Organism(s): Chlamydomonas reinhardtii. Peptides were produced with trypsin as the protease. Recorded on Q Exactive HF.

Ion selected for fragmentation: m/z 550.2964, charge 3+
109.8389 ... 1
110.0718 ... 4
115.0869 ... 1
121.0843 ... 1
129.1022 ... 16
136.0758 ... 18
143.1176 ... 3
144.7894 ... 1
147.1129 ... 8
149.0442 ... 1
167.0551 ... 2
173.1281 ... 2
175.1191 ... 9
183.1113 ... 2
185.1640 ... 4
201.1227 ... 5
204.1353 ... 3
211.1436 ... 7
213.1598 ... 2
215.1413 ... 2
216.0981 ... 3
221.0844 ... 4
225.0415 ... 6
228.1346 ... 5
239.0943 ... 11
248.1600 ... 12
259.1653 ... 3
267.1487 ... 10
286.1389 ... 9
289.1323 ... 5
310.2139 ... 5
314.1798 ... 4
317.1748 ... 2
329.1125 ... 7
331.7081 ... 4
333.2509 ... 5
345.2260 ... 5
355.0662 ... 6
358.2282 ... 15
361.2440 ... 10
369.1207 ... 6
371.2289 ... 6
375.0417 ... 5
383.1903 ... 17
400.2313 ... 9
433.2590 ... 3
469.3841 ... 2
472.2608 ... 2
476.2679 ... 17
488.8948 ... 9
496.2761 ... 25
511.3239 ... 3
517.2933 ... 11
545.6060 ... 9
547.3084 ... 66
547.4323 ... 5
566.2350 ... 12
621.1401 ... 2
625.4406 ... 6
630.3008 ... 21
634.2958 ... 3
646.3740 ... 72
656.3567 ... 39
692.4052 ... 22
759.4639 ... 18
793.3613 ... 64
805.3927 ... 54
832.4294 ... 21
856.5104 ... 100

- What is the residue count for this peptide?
  16 residues in total.

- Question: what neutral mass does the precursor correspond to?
  A neutral mass of 1647.867 Da follows from (m/z − 1.00728) × 3.

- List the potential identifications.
  GGLGGC[Carbamidomethyl]KYPLVADLTK
Confidence: 99%
Other possibilities: none close

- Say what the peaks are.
  y1 147.11
y2 248.16
y3 361.24
y4 476.27
y5 547.31
y6 646.37
y7 759.46
y8 856.51
b3 228.13
b7 630.30
b8 793.36
y1-18 129.10
y7-18^2 371.23
b4-18 267.15
internal-LV-28 185.16
internal-PL 211.14
internal-LV 213.16
internal-VAD 286.14
internal-C[Carbamidomethyl]K 289.13
internal-PLV 310.21
internal-PLVAD 496.28
Imm-Y 136.08

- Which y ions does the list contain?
  y1, y2, y3, y4, y5, y6, y7 and y8.

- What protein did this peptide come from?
  Peroxiredoxin (CHLRE_02g114600v5, A8I2V3), residues 91 to 106.

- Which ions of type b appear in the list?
  b3, b7 and b8.

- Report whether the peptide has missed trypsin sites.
  Missed sites: 1, after K7.